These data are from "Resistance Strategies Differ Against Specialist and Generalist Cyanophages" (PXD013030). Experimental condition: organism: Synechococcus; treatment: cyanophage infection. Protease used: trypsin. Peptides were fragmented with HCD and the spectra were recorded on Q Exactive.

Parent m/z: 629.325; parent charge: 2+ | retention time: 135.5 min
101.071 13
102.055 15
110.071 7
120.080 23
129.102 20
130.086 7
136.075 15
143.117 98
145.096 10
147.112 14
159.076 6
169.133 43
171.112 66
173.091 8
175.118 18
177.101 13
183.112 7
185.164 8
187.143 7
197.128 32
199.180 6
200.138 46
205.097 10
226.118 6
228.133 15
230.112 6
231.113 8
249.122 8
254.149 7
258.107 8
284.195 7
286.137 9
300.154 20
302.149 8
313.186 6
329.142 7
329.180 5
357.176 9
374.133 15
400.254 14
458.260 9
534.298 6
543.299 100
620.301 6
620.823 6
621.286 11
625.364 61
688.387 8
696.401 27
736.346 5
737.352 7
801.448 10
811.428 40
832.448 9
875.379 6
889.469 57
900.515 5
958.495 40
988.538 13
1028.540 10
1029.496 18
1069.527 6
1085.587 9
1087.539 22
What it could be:
* GIEFDAPQGPVK, 99%
Modifications: none
Theoretical neutral mass: 1256.6401 Da
Cleavages seen: 7 of 11
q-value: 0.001
Peptide ends: one end was not made by the enzyme
Order taken from the database: G1-I2, P7-Q8, G9-V11
Peak labels: imm. Q (101.071), imm. E (102.055), imm. F (120.080), y1-H2O (129.102), y1-NH3 (130.086), a2 (143.117), y1 (147.112), b2 (171.112), int GPV (254.149), b3 (300.154), y6^2+ (313.186), y4 (400.254), y6 (625.364), y7 (696.401), y8 (811.428), y9 (958.495), y10-H2O (1069.527), y10 (1087.539)